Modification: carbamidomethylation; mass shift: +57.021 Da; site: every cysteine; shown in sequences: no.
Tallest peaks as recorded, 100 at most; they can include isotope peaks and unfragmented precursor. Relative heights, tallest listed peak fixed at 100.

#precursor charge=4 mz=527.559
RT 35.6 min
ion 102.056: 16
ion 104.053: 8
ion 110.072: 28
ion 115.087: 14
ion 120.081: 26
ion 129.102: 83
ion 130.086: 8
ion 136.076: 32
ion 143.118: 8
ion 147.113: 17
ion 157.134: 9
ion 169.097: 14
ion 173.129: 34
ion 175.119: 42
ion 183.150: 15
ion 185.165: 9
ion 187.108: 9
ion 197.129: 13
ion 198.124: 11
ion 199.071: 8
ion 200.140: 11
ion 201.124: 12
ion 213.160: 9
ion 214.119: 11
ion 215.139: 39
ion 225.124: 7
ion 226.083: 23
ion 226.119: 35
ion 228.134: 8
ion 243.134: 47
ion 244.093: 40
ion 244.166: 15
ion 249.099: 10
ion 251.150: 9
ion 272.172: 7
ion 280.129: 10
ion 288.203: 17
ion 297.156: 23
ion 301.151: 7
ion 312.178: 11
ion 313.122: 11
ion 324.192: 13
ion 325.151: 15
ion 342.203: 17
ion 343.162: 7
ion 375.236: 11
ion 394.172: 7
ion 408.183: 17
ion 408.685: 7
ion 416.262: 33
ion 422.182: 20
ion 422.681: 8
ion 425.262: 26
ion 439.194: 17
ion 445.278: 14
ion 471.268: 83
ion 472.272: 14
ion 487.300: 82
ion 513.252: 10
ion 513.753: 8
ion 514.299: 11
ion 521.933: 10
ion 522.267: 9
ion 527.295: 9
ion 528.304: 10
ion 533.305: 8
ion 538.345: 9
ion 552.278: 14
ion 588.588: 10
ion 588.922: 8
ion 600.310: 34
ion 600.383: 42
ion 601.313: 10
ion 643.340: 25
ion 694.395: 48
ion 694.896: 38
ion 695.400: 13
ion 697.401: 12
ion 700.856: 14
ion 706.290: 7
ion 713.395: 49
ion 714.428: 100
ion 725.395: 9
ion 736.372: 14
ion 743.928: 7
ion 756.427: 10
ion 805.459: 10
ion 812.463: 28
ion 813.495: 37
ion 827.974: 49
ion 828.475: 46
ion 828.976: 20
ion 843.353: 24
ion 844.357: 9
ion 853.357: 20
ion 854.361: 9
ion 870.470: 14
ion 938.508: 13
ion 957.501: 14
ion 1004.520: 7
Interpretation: VKPQPAVPPRPSSDLILHR [highly likely]
Backbone bonds with an ion: 7 of 18; Protein: Neutrophil cytosol factor 1 (Ncf1, Q09014)
Interpreted peaks: {"827.974": "y15^2+", "694.395": "y12^2+", "828.475": "y15^2+ isotope", "175.119": "y1", "694.896": "y12^2+ isotope", "110.072": "imm H", "425.262": "y3", "828.976": "y15^2+ 2nd isotope", "695.400": "y12^2+ 2nd isotope", "312.178": "y2", "538.345": "y4", "533.305": "b5-NH3", "743.928": "y13^2+"}

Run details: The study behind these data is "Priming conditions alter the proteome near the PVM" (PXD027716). organism=Mus musculus. The sample: strain: T. gondii ME49 expressing GFP and luciferase; material: bone marrow-derived dendritic cells; treatment: Toxoplasma gondii infection; time: 2 h post-infection. Proteins were cut into peptides with trypsin. Recorded with HCD fragmentation (instrument: Q Exactive HF).